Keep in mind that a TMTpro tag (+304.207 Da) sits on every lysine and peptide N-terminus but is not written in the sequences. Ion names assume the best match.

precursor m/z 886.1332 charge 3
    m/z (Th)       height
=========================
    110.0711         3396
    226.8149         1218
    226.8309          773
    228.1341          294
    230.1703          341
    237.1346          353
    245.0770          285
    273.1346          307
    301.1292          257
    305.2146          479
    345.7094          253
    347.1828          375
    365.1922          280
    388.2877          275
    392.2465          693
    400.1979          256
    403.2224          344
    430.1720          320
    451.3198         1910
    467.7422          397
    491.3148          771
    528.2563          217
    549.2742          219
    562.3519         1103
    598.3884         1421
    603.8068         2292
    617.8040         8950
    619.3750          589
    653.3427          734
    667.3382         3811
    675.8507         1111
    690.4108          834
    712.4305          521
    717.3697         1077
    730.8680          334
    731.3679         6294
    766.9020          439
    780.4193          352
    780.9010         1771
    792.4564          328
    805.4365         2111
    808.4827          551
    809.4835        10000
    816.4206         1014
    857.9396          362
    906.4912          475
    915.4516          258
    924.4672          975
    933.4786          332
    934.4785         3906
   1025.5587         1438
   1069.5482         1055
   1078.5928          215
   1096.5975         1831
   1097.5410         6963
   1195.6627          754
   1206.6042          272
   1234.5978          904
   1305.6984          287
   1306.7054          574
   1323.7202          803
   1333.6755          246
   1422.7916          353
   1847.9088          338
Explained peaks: 809.4835: y4 | 617.8040: b9^2 | 1097.5410: b8 | 731.3679: b11^2 | 934.4785: b7 | 667.3382: b10^2 | 110.0711: immonium H | 805.4365: b6 | 451.3198: y1 | 1096.5975: y7 | 780.9010: b12^2 | 1025.5587: y6 | 598.3884: y2 | 562.3519: b3 | 1069.5482: a8 | 816.4206: b13^2 | 1234.5978: b9 | 690.4108: b5 | 1323.7202: y9 | 491.3148: b2 | 1195.6627: y8 | 392.2465: b1 | 619.3750: b4 | 1306.7054: y9-NH3 | 712.4305: y3 | 305.2146: whole tag | 906.4912: y5-H2O | 857.9396: b14-H2O^2 | 237.1346: HV internal | 1422.7916: y10 | 1847.9088: b15 | 792.4564: y4-NH3 | 430.1720: EYH internal | 273.1346: YH-CO internal | 228.1341: VQ internal | 245.0770: DE internal | 365.1922: HVQ internal | 1206.6042: a9 | 915.4516: b15-H2O^2 | 301.1292: YH internal | 400.1979: YHV internal | 1333.6755: b10 | 528.2563: YHVQ internal | 1078.5928: y7-H2O
Putative peptide: SVAGADEYHVQVATDPNFK
Probability correct: 99%
Modifications: only the fixed ones
Formula: C106[13C]14H184N26[15N]4O37
Matched intensity: 85%
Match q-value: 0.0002
Source protein: Fibronectin type-III domain-containing protein (Bd3610, Q6MHD9)
Residues the ladder does not order: T14-D15

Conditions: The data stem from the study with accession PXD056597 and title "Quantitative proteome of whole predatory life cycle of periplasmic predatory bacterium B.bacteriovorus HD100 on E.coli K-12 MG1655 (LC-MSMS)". The sample material stems from Bdellovibrio bacteriovorus HD100. Recorded for this sample: strain: HD100 and K-12 MG1655; material: cell pellet; genotype: wild type; medium: Ca/HEPES buffer. Protease used: trypsin. Note that the instrument was Orbitrap Fusion Lumos.